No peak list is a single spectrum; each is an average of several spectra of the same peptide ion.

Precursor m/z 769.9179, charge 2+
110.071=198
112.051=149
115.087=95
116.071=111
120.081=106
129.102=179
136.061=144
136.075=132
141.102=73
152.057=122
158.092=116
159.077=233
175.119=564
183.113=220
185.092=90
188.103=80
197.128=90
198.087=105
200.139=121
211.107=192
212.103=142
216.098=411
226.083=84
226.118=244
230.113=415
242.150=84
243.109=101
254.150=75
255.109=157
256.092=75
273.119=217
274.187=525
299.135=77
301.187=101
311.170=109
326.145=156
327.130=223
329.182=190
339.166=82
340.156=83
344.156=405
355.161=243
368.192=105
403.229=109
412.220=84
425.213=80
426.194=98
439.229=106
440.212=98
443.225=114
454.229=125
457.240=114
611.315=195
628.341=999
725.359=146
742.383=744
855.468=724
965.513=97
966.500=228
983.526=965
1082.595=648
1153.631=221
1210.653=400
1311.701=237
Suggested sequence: INTGAVQLNPQEVR (0.99)
Chemical formula: C65H111N21O22
Calculated monoisotopic mass: 1537.8213 Da
Explained intensity: 79%
Assignments:
y5	628.341
y8	983.526
y6	742.383
y7	855.468
y9	1082.595
y1	175.119
y2	274.187
int. TGA	230.113
int. NT	216.098
int. NTGA	344.156
y11	1210.653
int. PQ	226.118
int. PQE	355.161
y12	1311.701
int. TG	159.077
y8-NH3	966.500
y10	1153.631
int. NTG	273.119
y5-NH3	611.315
b2-NH3	211.107
b3	329.182
int. NTG-H2O	255.109
y6-NH3	725.359
int. NP	212.103
int. PQEV	454.229
a2	200.139
y1-NH3	158.092
b5	457.240
b3-H2O	311.170
y3	403.229
b5-H2O	439.229
b4-H2O	368.192
int. NT-H2O	198.087
a3	301.187
b5-NH3	440.212
y8-H2O	965.513
int. QL	242.150
int. NPQ	340.156
int. NT-CO	188.103

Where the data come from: Organism(s): Escherichia coli. The fragmentation method was HCD.